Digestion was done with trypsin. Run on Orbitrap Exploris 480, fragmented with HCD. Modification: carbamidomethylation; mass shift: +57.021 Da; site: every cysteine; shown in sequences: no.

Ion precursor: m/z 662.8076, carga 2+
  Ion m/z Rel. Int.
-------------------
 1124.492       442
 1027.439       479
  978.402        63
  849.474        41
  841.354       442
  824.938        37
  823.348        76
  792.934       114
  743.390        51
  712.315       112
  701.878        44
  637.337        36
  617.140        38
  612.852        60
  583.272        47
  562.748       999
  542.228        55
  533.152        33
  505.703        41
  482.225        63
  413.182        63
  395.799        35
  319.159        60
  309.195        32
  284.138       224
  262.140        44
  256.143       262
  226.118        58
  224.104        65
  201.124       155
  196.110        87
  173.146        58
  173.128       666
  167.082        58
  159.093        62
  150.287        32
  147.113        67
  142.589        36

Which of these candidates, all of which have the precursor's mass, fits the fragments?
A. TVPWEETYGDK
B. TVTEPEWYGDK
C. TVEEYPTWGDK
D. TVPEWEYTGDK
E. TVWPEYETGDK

A, that is, TVPWEETYGDK.

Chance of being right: 0.99
Identified fragments: 147.113 [y1] | 262.140 [y2] | 319.159 [y3] | 482.225 [y4] | 583.272 [y5] | 712.315 [y6] | 841.354 [y7] | 1027.439 [y8] | 1124.492 [y9] | 562.748 [y9++] | 201.124 [b2] | 823.348 [y7-H2O] | 173.128 [a2] | 256.143 [PW-CO internal] | 284.138 [PW internal] | 413.182 [PWE internal] | 542.228 [PWEE internal] | 159.093 [imm W]